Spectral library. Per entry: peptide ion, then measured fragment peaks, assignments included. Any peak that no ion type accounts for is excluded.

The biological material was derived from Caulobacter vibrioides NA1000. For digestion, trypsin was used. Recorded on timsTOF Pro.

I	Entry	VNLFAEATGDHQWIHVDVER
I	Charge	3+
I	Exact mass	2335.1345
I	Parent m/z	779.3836
(200.141 3) [int NL-CO]
(214.117 13) [b2+]
(228.135 3) [int NL]
(327.202 31) [b3+]
(403.228 10) [y3+]
(446.240 4) [int NLFA]
(446.274 9) [a4+]
(474.270 15) [b4+]
(518.254 8) [y4+]
(518.274 4) [y8-H2O++]
(527.279 9) [y8++]
(545.310 4) [b5+]
(617.328 7) [y5+]
(674.352 4) [b6+]
(754.388 14) [y6+]
(796.384 6) [y13++]
(867.468 10) [y7+]
(887.418 12) [y15-H2O++]
(922.931 3) [y16-H2O++]
(931.944 23) [y16++]
(996.965 8) [y17-NH3++]
(1591.772 9) [y13+]
(1662.801 30) [y14+]
(1719.813 4) [b15+]
(1791.842 44) [y15+]
(1862.877 10) [y16+]
(2009.949 100) [y17+]
(2123.035 46) [y18+]
(2237.071 35) [y19+]
(2336.151 58) [precursor+]
Conf.: firm, 99%

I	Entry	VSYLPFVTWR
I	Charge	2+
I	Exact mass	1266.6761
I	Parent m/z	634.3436
(251.100 5) [int SY]
(332.160 22) [b3-H2O+]
(344.199 2) [int PFV]
(350.169 12) [b3+]
(361.200 1) [y2+]
(435.260 3) [a4+]
(462.238 5) [y3+]
(463.254 2) [b4+]
(788.401 1) [y6-NH3+]
(805.434 100) [y6+]
(806.460 2) [b7+]
(918.520 8) [y7+]
(1081.591 3) [y8+]
Conf.: firm, 99%

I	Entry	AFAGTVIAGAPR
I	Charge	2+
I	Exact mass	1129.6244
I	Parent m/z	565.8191
(219.109 3) [b2+]
(255.142 9) [y2-NH3+]
(272.138 4) [b3-H2O+]
(290.149 5) [b3+]
(326.179 6) [y3-NH3+]
(343.208 4) [y3+]
(383.203 5) [y4-NH3+]
(400.227 36) [y4+]
(430.209 22) [b5-H2O+]
(447.761 2) [y10-H2O++]
(448.222 4) [b5+]
(454.240 3) [y5-NH3+]
(471.264 55) [y5+]
(519.290 2) [a6+]
(521.293 2) [y11-H2O++]
(529.275 11) [b6-H2O+]
(547.280 2) [b6+]
(556.811 3) [precursor-H2O++]
(584.350 100) [y6+]
(683.418 23) [y7+]
(784.465 28) [y8+]
(823.476 12) [y9-H2O+]
(841.487 68) [y9+]
(894.514 9) [y10-H2O+]
(912.523 75) [y10+]
Conf.: firm, 99%

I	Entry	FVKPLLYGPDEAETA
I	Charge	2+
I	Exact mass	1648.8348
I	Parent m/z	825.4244
(324.227 23) [int PLL]
(339.237 16) [int KPL]
(373.172 18) [y4-H2O+]
(375.244 35) [b3+]
(413.168 22) [int PDEA]
(452.321 46) [int KPLL]
(487.290 30) [int PLLY]
(585.380 29) [b5+]
(698.460 100) [b6+]
(732.298 19) [y7+]
(771.314 14) [y8-H2O+]
(789.326 87) [y8+]
(861.526 90) [b7+]
(918.539 13) [b8+]
(952.389 71) [y9+]
(1130.618 52) [b10+]
(1259.670 48) [b11+]
(1275.617 31) [y12+]
(1313.694 26) [b12-NH3+]
(1330.709 40) [b12+]
(1560.801 54) [b14+]
Conf.: firm, 99%

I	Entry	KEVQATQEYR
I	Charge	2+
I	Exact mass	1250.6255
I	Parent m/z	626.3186
(338.179 2) [y2+]
(357.214 2) [b3+]
(468.245 2) [b4-NH3+]
(539.280 2) [b5-NH3+]
(556.312 1) [b5+]
(595.285 3) [y4+]
(617.320 4) [precursor-H2O++]
(617.808 3) [precursor-NH3++]
(618.311 4) [precursor-NH3++ isotope]
(639.350 1) [b6-H2O+]
(696.332 5) [y5+]
(767.366 10) [y6+]
(895.432 6) [y7+]
(914.462 3) [b8+]
(994.495 7) [y8+]
(1123.540 2) [y9+]
(1251.634 100) [precursor+]
Conf.: firm, 99%